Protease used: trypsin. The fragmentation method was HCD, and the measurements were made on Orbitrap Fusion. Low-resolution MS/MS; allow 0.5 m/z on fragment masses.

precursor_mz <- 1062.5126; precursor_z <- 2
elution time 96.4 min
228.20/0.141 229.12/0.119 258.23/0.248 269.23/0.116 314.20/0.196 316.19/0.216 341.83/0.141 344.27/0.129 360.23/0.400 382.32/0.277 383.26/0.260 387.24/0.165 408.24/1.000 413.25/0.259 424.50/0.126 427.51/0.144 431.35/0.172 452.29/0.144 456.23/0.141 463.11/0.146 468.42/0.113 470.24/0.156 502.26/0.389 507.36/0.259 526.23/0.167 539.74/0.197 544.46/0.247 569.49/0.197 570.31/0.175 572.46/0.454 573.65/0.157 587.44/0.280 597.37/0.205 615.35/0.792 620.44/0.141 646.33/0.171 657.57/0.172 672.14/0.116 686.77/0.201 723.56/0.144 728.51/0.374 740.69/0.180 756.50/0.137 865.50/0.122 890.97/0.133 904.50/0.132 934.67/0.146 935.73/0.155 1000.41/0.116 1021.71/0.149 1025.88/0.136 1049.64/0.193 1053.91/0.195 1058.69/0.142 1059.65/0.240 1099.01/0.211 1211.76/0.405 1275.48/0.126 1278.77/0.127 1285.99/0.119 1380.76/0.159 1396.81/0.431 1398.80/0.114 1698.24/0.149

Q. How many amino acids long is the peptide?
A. 19 residues in total.

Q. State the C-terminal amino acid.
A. That is lysine (K).

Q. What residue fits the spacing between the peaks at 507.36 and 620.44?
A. Between the peaks lies a gap of 113.08, matching leucine or isoleucine (L/I), for which the residue mass is 113.08.

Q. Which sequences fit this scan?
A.
1. AADEDLIGQYIAEDLVNM(ox)K: 0.99

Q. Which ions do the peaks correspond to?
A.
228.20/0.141 [unknown] 229.12/0.119 [unknown] 258.23/0.248 [b3] 269.23/0.116 [unknown] 314.20/0.196 [unknown] 316.19/0.216 [unknown] 341.83/0.141 [unknown] 344.27/0.129 [unknown] 360.23/0.400 [unknown] 382.32/0.277 [unknown] 383.26/0.260 [unknown] 387.24/0.165 [b4] 408.24/1.000 [y3] 413.25/0.259 [unknown] 424.50/0.126 [unknown] 427.51/0.144 [unknown] 431.35/0.172 [unknown] 452.29/0.144 [unknown] 456.23/0.141 [unknown] 463.11/0.146 [unknown] 468.42/0.113 [unknown] 470.24/0.156 [unknown] 502.26/0.389 [b5] 507.36/0.259 [y4] 526.23/0.167 [unknown] 539.74/0.197 [unknown] 544.46/0.247 [unknown] 569.49/0.197 [unknown] 570.31/0.175 [unknown] 572.46/0.454 [unknown] 573.65/0.157 [unknown] 587.44/0.280 [a6] 597.37/0.205 [b6-H2O] 615.35/0.792 [b6] 620.44/0.141 [y5] 646.33/0.171 [unknown] 657.57/0.172 [unknown] 672.14/0.116 [unknown] 686.77/0.201 [unknown] 723.56/0.144 [unknown] 728.51/0.374 [b7] 740.69/0.180 [unknown] 756.50/0.137 [unknown] 865.50/0.122 [unknown] 890.97/0.133 [unknown] 904.50/0.132 [unknown] 934.67/0.146 [unknown] 935.73/0.155 [unknown] 1000.41/0.116 [unknown] 1021.71/0.149 [unknown] 1025.88/0.136 [unknown] 1049.64/0.193 [unknown] 1053.91/0.195 [unknown] 1058.69/0.142 [unknown] 1059.65/0.240 [b10-NH3] 1099.01/0.211 [unknown] 1211.76/0.405 [y10] 1275.48/0.126 [unknown] 1278.77/0.127 [unknown] 1285.99/0.119 [unknown] 1380.76/0.159 [unknown] 1396.81/0.431 [y12] 1398.80/0.114 [unknown] 1698.24/0.149 [unknown]

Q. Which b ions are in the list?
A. b3, b4, b5, b6 and b7.

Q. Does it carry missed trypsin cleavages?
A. Zero.

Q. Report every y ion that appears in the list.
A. y3, y4, y5, y10 and y12.